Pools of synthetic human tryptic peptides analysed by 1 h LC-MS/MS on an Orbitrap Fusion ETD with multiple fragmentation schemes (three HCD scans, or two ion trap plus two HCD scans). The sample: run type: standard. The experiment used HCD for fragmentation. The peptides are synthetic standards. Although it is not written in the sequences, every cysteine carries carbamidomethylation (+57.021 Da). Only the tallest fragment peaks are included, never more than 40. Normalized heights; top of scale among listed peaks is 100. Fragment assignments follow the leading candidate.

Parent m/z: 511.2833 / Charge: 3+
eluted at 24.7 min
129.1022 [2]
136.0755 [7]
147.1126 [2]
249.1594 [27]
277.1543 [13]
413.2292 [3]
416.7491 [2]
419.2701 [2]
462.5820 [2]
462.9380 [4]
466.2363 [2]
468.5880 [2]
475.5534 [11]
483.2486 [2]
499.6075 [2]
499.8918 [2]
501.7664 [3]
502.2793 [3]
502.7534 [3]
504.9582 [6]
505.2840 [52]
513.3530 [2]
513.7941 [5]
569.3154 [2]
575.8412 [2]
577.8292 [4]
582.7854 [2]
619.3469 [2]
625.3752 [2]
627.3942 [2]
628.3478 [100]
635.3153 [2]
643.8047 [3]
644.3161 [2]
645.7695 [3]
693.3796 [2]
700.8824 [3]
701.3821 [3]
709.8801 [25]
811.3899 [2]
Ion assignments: y1-18 at 129.1022, imm(Y) at 136.0755, y1 at 147.1126, a2 at 249.1594, b2 at 277.1543, prec-18^3 at 505.2840, y4 at 513.3530, y8^2 at 513.7941, y9-17^2 at 569.3154, y9^2 at 577.8292, y10-18^2 at 619.3469, y5 at 627.3942, y10^2 at 628.3478, y11-18^2 at 700.8824, y11-18^2 M+1 at 701.3821, y11^2 at 709.8801
Proposed sequence: LYTQYHVNPLRK
Confidence: very strong
Also possible: -
Theoretical neutral mass: 1530.8307 Da; Share of listed intensity explained: 79%; Backbone bonds with an ion: 7 of 11; Order not shown by the fragments: Y5-V7, P9-R11